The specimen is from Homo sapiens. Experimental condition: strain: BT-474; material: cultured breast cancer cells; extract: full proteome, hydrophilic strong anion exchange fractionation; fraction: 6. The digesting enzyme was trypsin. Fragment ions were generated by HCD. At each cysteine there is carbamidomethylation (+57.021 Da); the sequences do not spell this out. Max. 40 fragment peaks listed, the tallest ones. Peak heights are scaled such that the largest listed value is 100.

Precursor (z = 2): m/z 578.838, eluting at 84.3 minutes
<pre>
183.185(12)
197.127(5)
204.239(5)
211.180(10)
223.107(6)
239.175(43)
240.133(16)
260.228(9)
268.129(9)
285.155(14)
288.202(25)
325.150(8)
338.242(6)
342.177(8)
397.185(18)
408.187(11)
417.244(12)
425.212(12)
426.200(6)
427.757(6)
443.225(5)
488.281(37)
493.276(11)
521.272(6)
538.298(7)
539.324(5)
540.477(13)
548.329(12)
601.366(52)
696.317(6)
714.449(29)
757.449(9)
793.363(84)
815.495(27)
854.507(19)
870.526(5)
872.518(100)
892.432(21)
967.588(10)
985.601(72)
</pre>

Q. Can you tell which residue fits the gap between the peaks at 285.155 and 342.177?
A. The distance between the peaks is 57.022, which fits the residue mass of glycine (G), 57.021.

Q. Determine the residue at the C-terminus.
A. The residue is arginine (R).

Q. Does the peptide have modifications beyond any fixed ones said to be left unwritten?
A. Reportable modification: yes; carbamylation on the N-terminus.

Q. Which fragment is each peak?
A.
  288.202 y2
  417.244 y3
  488.281 y4
  601.366 y5
  714.449 y6
  815.495 y7
  872.518 y8
  985.601 y9
  285.155 b2
  342.177 b3
  443.225 b4
  854.507 y8-18
  427.757 y8-18(2+)
  967.588 y9-18
  268.129 b2-17
  325.150 b3-17
  425.212 b4-18
  426.200 b4-17
  538.298 b5-18

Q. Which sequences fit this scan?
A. {"[Carbamyl]-QIGTLLAELR": 0.99}

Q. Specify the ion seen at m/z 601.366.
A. m/z 601.366 is y5: the last 5 residues (LAELR), charge 1+.